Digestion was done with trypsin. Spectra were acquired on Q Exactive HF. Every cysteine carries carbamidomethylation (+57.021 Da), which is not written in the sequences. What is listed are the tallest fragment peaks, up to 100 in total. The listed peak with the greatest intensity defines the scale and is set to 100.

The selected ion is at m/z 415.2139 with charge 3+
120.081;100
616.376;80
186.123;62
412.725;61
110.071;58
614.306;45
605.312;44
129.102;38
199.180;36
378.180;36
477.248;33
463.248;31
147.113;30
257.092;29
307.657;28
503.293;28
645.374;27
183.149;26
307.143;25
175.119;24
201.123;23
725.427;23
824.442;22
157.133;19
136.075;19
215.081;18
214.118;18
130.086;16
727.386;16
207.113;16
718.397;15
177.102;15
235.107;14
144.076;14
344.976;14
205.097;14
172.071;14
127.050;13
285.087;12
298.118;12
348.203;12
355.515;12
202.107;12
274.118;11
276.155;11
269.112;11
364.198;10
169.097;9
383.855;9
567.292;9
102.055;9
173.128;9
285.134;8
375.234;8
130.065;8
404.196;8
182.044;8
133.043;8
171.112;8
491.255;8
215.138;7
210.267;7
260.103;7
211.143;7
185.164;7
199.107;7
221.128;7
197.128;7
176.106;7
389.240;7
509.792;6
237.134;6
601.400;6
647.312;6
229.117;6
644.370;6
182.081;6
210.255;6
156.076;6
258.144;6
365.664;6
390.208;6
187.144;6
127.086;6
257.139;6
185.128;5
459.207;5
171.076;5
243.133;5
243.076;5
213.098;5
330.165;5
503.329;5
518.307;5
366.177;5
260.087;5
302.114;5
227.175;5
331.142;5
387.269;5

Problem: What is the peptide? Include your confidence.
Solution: NGFTPLHVACK [99%]

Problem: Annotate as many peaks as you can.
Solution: Imm-F at 120.081, y7++ at 412.725, Imm-H at 110.071, y5+ at 614.306, y1-H2O+ at 129.102, y3+ at 378.180, y4+ at 477.248, y8++ at 463.248, y1+ at 147.113, y5++ at 307.657, y2+ at 307.143, y7+ at 824.442, y1-NH3+ at 130.086, y6+ at 727.386, a2+ at 144.076, b2+ at 172.071, int(PLH) at 348.203, y6++ at 364.198, Imm-C(cam) at 133.043, int(PLHVA) at 518.307, b3-NH3+ at 302.114, int(VAC) at 331.142

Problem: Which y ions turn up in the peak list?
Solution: y1, y2, y3, y4, y5, y6, y7 and y8.

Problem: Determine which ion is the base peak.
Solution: The identity of the m/z 120.081 peak is Imm-F: the immonium ion of phenylalanine.

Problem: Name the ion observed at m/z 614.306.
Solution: mz=614.306; ion=y5+; description=the last 5 residues (HVACK), charge 1+